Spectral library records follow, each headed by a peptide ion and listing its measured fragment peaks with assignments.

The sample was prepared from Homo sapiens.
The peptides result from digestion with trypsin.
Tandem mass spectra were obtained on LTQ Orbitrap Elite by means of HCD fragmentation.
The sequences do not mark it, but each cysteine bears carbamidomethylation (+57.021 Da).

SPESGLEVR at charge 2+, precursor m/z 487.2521
886.460,66 y8;
867.464,104;
843.512,34;
799.389,28 b8;
789.410,911 y7;
786.447,198;
771.399,203 y7-H2O;
744.438,71;
688.306,131;
673.362,443;
660.367,999 y6;
656.342,79;
655.352,27;
642.357,30 y6-H2O;
573.335,299 y5;
545.305,147;
516.315,37 y4;
478.249,29 precursor-H2O²⁺;
456.255,39;
443.735,583 y8²⁺;
434.731,119 y8-H2O²⁺;
416.258,50;
413.188,103;
403.229,80 y3;
314.135,145 b3;
303.177,30;
299.171,94;
296.125,41 b3-H2O;
286.143,28;
285.134,46;
274.188,218 y2;
260.198,52;
257.162,40 y2-NH3;
257.140,34;
254.150,40;
242.151,35;
237.125,26;
235.107,52;
227.175,35;
227.103,187 internal PE;
207.113,38;
203.103,27;
201.123,27;
200.140,27;
199.108,200 internal PE-CO;
188.071,33;
186.087,305;
185.092,393 b2;
182.081,29;
175.119,220 y1;
173.128,46;
167.082,37 b2-H2O;
158.092,323 y1-NH3;
157.134,45;
157.097,494 a2;
147.113,52;
141.066,72;
136.076,41;
129.102,169;
120.081,57;
110.071,121;
104.053,26;
102.055,106 imm(E);
101.071,38
Confidence in the match: 99%